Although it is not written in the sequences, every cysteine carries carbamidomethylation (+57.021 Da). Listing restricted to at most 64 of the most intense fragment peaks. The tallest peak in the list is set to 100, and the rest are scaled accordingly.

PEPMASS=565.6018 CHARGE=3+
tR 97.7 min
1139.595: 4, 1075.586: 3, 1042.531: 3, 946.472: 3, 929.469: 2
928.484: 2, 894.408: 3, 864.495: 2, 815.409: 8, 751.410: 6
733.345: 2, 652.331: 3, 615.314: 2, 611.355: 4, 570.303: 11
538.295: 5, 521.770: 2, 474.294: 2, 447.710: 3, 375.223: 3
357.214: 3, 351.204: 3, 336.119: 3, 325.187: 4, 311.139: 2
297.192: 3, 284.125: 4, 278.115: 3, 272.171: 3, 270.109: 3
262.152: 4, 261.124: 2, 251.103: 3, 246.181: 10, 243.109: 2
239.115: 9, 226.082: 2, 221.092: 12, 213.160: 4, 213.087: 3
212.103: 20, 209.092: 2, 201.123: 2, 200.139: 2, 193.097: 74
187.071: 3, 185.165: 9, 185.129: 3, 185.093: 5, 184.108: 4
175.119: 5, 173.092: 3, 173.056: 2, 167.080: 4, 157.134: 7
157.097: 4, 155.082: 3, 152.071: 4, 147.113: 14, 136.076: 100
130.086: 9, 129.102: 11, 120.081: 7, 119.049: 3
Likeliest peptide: GYGDYPNIGM[Oxidation]HVEVK - 0.99
Formula: C75H111N19O24S
Bond coverage: 11 of 14
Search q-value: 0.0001
Fragment matches: y1-H2O = 129.102, y1-NH3 = 130.086, immonium Y = 136.076, y1 = 147.113, int GD = 173.056, int PN-CO = 184.108, a2 = 193.097, int PN = 212.103, b2 = 221.092, y2 = 246.181, int YP = 261.124, b3 = 278.115, int PNI = 325.187, int YGD = 336.119, y3-H2O = 357.214, y3 = 375.223, y4 = 474.294, y9^2 = 521.770, y10-CH4SO^2 = 538.295, y10^2 = 570.303, y5 = 611.355, y7-CH4SO = 751.410, y7 = 815.409, y8-CH4SO = 864.495, y8 = 928.484, y9 = 1042.531, y10-CH4SO = 1075.586, y10 = 1139.595

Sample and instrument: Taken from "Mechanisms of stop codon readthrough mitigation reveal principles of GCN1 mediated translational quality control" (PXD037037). The study's record names Caenorhabditis elegans and Homo sapiens. Proteins were digested with trypsin. Instrument = Q Exactive HF; fragmentation = HCD.